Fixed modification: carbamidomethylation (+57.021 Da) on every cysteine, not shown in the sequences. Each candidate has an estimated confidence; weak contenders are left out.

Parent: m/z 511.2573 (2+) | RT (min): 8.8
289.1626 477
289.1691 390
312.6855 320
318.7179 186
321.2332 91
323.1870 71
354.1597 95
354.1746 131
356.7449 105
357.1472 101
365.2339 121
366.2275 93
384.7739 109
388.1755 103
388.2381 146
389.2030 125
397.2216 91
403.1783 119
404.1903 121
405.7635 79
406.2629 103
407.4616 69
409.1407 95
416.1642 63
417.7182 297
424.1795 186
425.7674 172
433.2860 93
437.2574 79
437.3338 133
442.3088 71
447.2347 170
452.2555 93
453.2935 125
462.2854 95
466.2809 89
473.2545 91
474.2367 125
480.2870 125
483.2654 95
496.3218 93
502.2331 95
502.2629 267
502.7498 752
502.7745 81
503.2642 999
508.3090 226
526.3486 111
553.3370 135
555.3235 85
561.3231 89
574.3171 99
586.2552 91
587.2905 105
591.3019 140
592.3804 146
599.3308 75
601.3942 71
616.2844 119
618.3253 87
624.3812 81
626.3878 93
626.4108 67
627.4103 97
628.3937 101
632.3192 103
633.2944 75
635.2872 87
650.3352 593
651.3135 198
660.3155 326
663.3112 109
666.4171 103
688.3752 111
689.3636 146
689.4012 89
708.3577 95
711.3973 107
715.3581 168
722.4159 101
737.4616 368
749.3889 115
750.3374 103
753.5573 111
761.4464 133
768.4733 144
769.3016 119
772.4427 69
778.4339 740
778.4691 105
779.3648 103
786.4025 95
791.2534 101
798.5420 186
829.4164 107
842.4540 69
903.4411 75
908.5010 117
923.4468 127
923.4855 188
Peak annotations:
289.16 → y2 +NR
404.19 → y3 +D
503.26 → y4 +V
650.34 → y5 +F
778.43 → y6 +K
447.23 → y7 2+ +D
618.33 → b5
632.32 → y5-H2O
633.29 → y5-NH3
354.17 → b3-H2O
502.23 → b4-NH3
715.36 → b6-H2O
502.26 → p-H2O 2+
502.75 → p-NH3 2+
Hits: {"QDKFVDNR": 0.99}
Modifications: none
Molecular formula: C43H68N14O15
Precursor mass error: +1.2 ppm
Matched intensity: 31%
Bond coverage: 6 of 7
Observed mass: 1020.500 Da
Order not fixed by the main ion series: N7-R8

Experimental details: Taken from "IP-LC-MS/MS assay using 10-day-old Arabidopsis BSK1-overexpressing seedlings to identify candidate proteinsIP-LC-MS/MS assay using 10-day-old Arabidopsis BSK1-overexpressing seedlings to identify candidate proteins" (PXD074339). The biological material was derived from Arabidopsis thaliana. Experimental condition: material: seedlings; time: 10 days; extract: anti-GFP immunoprecipitation. Digestion: trypsin. MS instrument: timsTOF Pro | fragmentation: CID.